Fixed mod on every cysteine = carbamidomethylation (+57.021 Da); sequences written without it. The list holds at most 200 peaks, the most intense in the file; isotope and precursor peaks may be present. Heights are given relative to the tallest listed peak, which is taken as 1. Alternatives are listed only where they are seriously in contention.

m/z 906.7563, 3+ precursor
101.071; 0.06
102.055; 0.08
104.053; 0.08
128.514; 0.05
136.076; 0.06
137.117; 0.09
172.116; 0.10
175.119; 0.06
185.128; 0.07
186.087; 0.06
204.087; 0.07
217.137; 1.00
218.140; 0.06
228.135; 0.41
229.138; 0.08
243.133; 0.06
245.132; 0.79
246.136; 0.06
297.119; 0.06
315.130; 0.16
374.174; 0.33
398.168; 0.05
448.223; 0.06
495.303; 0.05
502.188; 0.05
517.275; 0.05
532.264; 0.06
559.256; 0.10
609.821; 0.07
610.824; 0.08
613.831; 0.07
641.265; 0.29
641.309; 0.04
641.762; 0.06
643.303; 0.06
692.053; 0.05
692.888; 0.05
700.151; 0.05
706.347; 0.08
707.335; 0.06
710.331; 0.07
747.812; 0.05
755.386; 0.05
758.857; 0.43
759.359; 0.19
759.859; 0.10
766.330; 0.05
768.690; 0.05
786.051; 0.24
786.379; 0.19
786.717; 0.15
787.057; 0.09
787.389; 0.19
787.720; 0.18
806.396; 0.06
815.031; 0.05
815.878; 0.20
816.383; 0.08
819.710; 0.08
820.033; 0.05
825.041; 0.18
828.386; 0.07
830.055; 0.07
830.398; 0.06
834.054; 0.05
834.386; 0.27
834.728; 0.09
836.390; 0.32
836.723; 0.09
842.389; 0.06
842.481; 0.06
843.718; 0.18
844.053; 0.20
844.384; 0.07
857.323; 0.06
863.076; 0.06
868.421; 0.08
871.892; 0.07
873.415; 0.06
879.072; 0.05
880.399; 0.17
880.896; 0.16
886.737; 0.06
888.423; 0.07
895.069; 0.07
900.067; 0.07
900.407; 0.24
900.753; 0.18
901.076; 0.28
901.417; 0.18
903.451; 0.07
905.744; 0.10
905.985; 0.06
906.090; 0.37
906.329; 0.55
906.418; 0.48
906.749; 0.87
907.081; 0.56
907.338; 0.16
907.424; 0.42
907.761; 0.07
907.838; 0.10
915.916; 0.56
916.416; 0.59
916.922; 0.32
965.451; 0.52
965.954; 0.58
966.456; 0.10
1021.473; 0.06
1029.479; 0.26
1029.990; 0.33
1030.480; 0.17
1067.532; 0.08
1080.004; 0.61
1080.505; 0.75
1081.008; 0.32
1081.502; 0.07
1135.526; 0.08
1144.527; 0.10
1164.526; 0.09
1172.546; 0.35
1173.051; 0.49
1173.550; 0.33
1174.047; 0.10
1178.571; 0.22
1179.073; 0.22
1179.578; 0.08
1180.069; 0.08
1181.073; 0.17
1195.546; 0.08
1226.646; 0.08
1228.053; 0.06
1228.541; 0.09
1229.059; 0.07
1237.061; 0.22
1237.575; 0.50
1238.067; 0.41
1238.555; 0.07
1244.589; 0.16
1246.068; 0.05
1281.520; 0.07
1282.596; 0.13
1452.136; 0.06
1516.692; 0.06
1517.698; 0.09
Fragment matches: 101.071 imm. Q | 102.055 imm. E | 104.053 imm. M | 136.076 imm. Y | 175.119 y1 | 186.087 GQ internal | 217.137 a2 | 218.140 a2 M+1 | 228.135 QV internal | 229.138 QV internal M+1 | 243.133 LE internal | 245.132 b2 | 246.136 b2 M+1 | 297.119 EGQ-H2O internal | 315.130 EGQ internal | 374.174 b3 | 517.275 y4 | 559.256 b5 | 710.331 y12^2 | 758.857 y13^2 | 759.359 y13^2 M+1 | 759.859 y13^2 M+2 | 815.878 y14^2 | 816.383 y14^2 M+1 | 825.041 y22^3 | 871.892 y15-NH3^2 | 880.399 y15^2 | 880.896 y15^2 M+1 | 900.407 prec-H2O^3 | 900.753 prec-NH3^3 | 903.451 y8 | 906.418 prec^3 | 906.749 prec^3 M+1 | 907.081 prec^3 M+2 | 915.916 y16^2 | 916.416 y16^2 M+1 | 916.922 y16^2 M+2 | 965.451 y17^2 | 965.954 y17^2 M+1 | 966.456 y17^2 M+2 | 1029.479 y18^2 | 1080.004 y19^2 | 1080.505 y19^2 M+1 | 1081.008 y19^2 M+2 | 1081.502 y19^2 M+3 | 1135.526 y20-NH3^2 | 1172.546 y21^2 | 1173.051 y21^2 M+1 | 1173.550 y21^2 M+2 | 1174.047 y21^2 M+3 | 1228.053 y22-H2O^2 | 1237.061 y22^2 | 1282.596 y11 | 1516.692 y13 | 1517.698 y13 M+1
Peptide: MLEGQTQVAENPHSEYGLTDNVER picked at isotope +1, probability 0.90
Mods: none
Formula: C113H177N33O43S
Calculated monoisotopic mass: 2716.2399 Da
Protein: Protein dpy-30 homolog (DPY30, Q9C005)
Position in protein: 6-29
Taxon: Homo sapiens
Measured neutral mass: 2717.247 Da (M+1 peak)

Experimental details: The sample material stems from Homo sapiens. Tandem mass spectra were obtained by HCD.